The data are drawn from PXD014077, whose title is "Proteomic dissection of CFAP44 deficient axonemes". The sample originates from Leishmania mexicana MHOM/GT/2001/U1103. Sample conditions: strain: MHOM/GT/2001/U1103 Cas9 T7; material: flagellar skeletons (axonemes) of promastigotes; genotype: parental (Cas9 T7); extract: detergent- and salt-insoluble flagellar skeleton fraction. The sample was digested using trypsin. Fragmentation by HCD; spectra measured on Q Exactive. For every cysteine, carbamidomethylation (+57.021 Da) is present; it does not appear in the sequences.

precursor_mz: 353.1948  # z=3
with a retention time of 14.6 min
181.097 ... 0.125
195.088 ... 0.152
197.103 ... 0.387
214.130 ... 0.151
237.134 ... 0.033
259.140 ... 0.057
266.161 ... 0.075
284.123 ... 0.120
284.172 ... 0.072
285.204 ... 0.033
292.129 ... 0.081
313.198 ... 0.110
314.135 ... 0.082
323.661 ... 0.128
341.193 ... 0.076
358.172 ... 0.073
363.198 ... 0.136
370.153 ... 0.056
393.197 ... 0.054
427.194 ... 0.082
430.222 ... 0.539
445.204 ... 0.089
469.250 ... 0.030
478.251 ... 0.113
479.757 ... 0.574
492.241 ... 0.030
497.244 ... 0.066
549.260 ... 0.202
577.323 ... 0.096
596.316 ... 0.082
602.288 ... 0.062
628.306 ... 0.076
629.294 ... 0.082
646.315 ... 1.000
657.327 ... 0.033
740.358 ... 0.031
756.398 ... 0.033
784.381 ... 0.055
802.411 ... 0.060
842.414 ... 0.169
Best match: VVGRPGESTR (good)
Mods: none
Protein: Dynein heavy chain, cytoplasmic (LMXM_25_0980, E9AXH6)
Position in protein: 792-801
Taxon: Leishmania mexicana
Order not shown by the fragments: S8-R10
Annotation:
mz,ion
646.315,y6
479.757,y9(2+)
430.222,y8(2+)
549.260,y5
842.414,y8-NH3
214.130,internal GR
363.198,y3
323.661,y6(2+)
284.123,internal PGE
313.198,internal VGR
629.294,y6-NH3
628.306,y6-H2O
802.411,y7
259.140,y2-NH3
393.197,y7-NH3(2+)
492.241,y4